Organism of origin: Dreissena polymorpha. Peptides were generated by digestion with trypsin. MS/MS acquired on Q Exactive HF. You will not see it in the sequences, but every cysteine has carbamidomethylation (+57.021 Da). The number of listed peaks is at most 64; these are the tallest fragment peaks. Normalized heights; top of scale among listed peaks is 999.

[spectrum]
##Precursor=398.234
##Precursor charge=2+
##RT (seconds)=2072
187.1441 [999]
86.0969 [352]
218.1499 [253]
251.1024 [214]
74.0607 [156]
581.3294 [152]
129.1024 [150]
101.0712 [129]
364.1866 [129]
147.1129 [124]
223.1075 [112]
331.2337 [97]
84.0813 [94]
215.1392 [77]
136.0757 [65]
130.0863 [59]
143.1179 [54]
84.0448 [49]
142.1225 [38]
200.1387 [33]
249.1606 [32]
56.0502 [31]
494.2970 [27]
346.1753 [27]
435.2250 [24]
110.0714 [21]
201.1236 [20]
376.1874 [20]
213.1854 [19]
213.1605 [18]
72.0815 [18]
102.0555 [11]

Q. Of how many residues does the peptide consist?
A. Number of residues: 7.

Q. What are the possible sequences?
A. TLSYIAK (0.99)

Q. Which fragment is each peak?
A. a(2) at 187.1441, immonium L/I at 86.0969, y(2) at 218.1499, internal-SY at 251.1024, a(1) at 74.0607, y(5) at 581.3294, y(1)-H2O at 129.1024, internal-LSY at 364.1866, y(1) at 147.1129, internal-SY-CO at 223.1075, y(3) at 331.2337, immonium K-NH3 at 84.0813, b(2) at 215.1392, immonium Y at 136.0757, y(1)-NH3 at 130.0863, y(2)-H2O at 200.1387, y(4) at 494.2970, internal-LSY-H2O at 346.1753, internal-SYIA at 435.2250, y(2)-NH3 at 201.1236

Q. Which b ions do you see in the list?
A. b2.